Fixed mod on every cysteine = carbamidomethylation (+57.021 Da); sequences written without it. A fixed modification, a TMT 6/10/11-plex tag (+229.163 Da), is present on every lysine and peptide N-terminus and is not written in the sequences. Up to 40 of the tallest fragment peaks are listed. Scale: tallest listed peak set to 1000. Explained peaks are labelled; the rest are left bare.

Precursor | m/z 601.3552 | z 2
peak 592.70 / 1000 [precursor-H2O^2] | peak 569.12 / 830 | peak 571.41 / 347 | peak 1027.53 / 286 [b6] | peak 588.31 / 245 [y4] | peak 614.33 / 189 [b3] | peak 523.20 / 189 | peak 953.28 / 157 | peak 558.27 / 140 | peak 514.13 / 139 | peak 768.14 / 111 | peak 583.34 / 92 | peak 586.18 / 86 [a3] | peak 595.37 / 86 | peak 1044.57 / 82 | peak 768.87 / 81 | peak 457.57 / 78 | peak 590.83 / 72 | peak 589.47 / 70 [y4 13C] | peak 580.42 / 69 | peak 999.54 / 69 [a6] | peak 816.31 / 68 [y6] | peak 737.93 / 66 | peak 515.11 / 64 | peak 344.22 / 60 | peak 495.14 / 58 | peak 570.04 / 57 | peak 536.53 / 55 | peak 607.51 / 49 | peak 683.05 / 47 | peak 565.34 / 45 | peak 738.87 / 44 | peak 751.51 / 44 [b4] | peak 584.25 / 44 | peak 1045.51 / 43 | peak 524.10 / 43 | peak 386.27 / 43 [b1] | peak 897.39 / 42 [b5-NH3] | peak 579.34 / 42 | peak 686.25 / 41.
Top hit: RVEHYIR
Certainty: probable
Could also be: -
Modifications: only the fixed ones
Elemental formula: C51[13C]4H89N16[15N]O13
Bond coverage: 4 of 6
Observed mass: 1200.696 Da
Order taken from the database: V2-E3, Y5-I6

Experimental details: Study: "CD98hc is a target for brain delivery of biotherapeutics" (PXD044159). The sample material stems from Homo sapiens. The sample was digested using trypsin. Note that the data were acquired on Orbitrap Fusion with CID fragmentation. Fragment masses are of low resolution, good to about 0.5 m/z.